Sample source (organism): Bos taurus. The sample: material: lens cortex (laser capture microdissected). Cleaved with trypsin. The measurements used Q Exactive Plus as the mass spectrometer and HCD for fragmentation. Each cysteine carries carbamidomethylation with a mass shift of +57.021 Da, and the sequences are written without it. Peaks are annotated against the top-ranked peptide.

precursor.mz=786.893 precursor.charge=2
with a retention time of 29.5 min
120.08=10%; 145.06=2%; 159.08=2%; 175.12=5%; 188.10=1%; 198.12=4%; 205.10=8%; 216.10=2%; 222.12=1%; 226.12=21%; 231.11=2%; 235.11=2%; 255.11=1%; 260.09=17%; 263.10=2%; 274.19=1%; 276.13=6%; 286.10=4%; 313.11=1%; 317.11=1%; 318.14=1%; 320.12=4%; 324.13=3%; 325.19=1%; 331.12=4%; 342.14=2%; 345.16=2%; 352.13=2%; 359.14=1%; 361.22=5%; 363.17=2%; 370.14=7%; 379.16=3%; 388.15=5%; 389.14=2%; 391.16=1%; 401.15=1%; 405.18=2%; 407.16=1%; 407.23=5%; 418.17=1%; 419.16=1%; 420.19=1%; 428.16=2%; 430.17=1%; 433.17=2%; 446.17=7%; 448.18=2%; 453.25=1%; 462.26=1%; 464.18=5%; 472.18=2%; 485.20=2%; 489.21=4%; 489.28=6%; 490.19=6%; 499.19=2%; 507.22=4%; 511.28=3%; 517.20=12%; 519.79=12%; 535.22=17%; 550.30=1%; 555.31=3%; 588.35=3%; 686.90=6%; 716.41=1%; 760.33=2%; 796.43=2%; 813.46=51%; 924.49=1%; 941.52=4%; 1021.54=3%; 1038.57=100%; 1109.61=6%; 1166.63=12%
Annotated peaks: 175.12 (y1 +R), 274.19 (y2 +V), 361.22 (y3 +S), 489.28 (y4 +Q), 588.35 (y5 +V), 716.41 (y6 +Q), 813.46 (y7 +P), 407.23 (y7++), 941.52 (y8 +Q), 1038.57 (y9 +P), 519.79 (y9++), 1109.61 (y10 +A), 555.31 (y10++), 1166.63 (y11 +G), 145.06 (b2 +SG), 260.09 (b3 +D), 407.16 (b4 +F), 464.18 (b5 +G), 535.22 (b6 +A), 760.33 (b8 +PQ), 796.43 (y7-NH3), 924.49 (y8-NH3), 462.26 (y8-H2O++), 1021.54 (y9-NH3), 511.28 (y9-NH3++), 389.14 (b4-H2O), 446.17 (b5-H2O), 517.20 (b6-H2O), 379.16 (a4), 507.22 (a6), 188.10 (QS-CO internal), 198.12 (PQ-CO internal), 205.10 (FG internal), 216.10 (QS internal), 226.12 (PQ internal), 235.11 (DF-CO internal), 263.10 (DF internal), 276.13 (FGA internal), 320.12 (GDF internal), 325.19 (PQV internal), 391.16 (DFGA internal), 453.25 (QPQV internal), 550.30 (PQPQV internal), 120.08 (F immonium)
Hits: {"SGDFGAPQPQVQSVR": "secure, 99%"}
Modifications: none; Backbone bonds with an ion: 13 of 14; Protein match: Beta-crystallin B2 (CRYBB2, P02522); Protein positions: 174-188; Taxon: Bos taurus; Observed mass: 1571.771 Da; Residues the ladder does not order: S1-G2